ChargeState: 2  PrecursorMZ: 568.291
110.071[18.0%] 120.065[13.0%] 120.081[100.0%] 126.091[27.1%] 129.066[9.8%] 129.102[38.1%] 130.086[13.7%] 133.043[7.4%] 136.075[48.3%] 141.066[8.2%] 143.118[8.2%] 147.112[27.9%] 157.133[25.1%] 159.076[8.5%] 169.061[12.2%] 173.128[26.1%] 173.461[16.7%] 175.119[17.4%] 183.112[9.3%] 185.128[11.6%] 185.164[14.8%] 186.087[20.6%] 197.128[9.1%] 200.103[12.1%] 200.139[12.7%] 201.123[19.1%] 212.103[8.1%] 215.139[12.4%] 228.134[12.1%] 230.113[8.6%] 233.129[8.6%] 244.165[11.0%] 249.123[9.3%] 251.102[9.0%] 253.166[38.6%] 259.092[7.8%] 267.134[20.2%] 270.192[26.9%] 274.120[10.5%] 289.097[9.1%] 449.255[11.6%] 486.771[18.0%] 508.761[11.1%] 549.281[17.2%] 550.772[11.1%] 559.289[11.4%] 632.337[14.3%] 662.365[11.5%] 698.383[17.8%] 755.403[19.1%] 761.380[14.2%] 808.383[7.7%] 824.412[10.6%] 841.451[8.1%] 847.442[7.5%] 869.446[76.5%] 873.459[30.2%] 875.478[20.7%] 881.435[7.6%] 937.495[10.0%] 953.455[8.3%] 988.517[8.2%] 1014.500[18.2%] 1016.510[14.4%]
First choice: LRPTTEGNFT - very high
PTMs: none
Calculated monoisotopic mass: 1134.5669 Da
Bond coverage: 5 of 9
Neutral mass: 1134.567 Da
Cleavage: one end was not made by the enzyme
Peak annotations:
120.065: y1 +T
267.134: y2 +F
270.192: b2 +LR
698.383: b6
755.403: b7 +G
869.446: b8 +N
1016.510: b9 +F
508.761: b9(2+)
249.123: y2-18
253.166: b2-17
841.451: a8
988.517: a9
559.289: precursor-18(2+)
120.081: F immonium

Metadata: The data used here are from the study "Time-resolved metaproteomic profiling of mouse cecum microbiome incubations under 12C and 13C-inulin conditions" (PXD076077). Digestion of the proteins employed trypsin. Acquired on Orbitrap Fusion with HCD.